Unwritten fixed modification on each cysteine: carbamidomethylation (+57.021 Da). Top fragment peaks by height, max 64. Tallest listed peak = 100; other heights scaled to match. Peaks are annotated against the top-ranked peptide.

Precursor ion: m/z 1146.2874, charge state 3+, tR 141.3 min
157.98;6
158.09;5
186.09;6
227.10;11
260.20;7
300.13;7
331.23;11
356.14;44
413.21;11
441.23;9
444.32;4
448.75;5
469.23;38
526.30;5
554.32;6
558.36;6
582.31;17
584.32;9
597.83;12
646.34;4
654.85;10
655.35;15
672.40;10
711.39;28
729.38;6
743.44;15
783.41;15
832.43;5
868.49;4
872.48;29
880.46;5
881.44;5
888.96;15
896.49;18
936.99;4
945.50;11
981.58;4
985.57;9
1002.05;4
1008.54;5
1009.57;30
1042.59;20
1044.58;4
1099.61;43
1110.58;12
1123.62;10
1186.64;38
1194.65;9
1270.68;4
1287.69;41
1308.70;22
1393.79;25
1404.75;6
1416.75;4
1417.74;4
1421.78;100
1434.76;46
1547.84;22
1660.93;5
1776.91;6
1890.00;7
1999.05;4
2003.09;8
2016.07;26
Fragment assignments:
- y2 +IK, 260.20
- y3 +A, 331.23
- y4 +L, 444.32
- y5 +N, 558.36
- y6 +N, 672.40
- y7 +A, 743.44
- y8 +E, 872.48
- y9 +I, 985.57
- y10 +G, 1042.59
- y11 +G, 1099.61
- y12 +S, 1186.64
- y13 +T, 1287.69
- y14 +F, 1434.76
- y15 +I, 1547.84
- y16 +I, 1660.93
- y19 +PEE, 2016.07
- y19++, 1008.54
- b5, 584.32
- b6 +A, 655.35
- b7 +Q, 783.41
- b8 +L, 896.49
- b8++, 448.75
- b9 +I, 1009.57
- b10 +N, 1123.62
- b11 +A, 1194.65
- b11++, 597.83
- b12 +N, 1308.70
- b12++, 654.85
- b13 +I, 1421.78
- b13++, 711.39
- b16 +PEE, 1776.91
- b16++, 888.96
- b17 +I, 1890.00
- b17++, 945.50
- b18 +I, 2003.09
- b18++, 1002.05
- y14-H2O, 1416.75
- y14-NH3, 1417.74
- b12-NH3++, 646.34
- b13-NH3, 1404.75
- b16-NH3++, 880.46
- b17-NH3++, 936.99
- a8, 868.49
- a9, 981.58
- a13, 1393.79
- int(NA-CO), 158.09
- int(NA), 186.09
- int(PE), 227.10
- int(NAN), 300.13
- int(PEE), 356.14
- int(INAN), 413.21
- int(IPEE), 469.23
- int(PEEII), 582.31
- int(PEEIIF), 729.38
Call: AREQVAQLINANIPEEIIFTSGGIEANNLAIK
Posterior probability: 99%
Other possibilities: none close
PTMs: none
Monoisotopic mass: 3435.8362 Da
Error: +1.2 ppm
Matched intensity: 94%
Cleavages seen: 24 of 31
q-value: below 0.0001
Species: Aquifex aeolicus
Neutral mass: 3435.840 Da
Stretches of unproven order: A1-V5, P14-E16, I31-K32

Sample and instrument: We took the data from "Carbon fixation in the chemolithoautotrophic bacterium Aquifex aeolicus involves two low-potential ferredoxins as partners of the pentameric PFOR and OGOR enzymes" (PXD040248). The sample derives from Aquifex aeolicus. Cells lysed, total soluble and membrane proteins solubilised in 5% SDS, trypsin digested on S-Trap micro columns; nano-LC C18 (EASY-spray) on Q Exactive Plus, top-10 data-dependent acquisition, Proteome Discoverer/Sequest search. The sample: strain: VF5; material: cells; medium: SME mineral medium with H2/CO2 and thiosulfate; time: late exponential phase; extract: soluble fraction. Digestion: trypsin. Fragmentation was carried out by HCD.